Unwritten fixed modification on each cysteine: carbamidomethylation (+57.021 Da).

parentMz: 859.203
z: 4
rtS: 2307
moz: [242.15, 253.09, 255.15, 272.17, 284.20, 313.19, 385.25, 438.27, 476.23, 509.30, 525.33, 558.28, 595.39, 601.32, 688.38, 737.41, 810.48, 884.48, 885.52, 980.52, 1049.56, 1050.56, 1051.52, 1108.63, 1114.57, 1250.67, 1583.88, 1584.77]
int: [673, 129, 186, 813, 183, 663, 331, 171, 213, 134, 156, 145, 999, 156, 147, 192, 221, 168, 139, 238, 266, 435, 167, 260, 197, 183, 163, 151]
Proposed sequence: LQALVYPVLQALDFNTPSYQQSM[Oxidation]NTPILPR (weak)
Annotated peaks: b2 242.15; y2-NH3 255.15; y2 272.17; b3 313.19; y3 385.25; internal-PVLQ 438.27; b5 525.33; y5 595.39; y7 810.48; b10-NH3 1108.63

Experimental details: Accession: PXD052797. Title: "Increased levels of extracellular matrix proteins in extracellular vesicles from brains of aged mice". Biological source: Mus musculus. The sample: strain: C57BL/6J; material: brain extracellular vesicles. Proteins were digested with trypsin. Instrument = Q Exactive HF.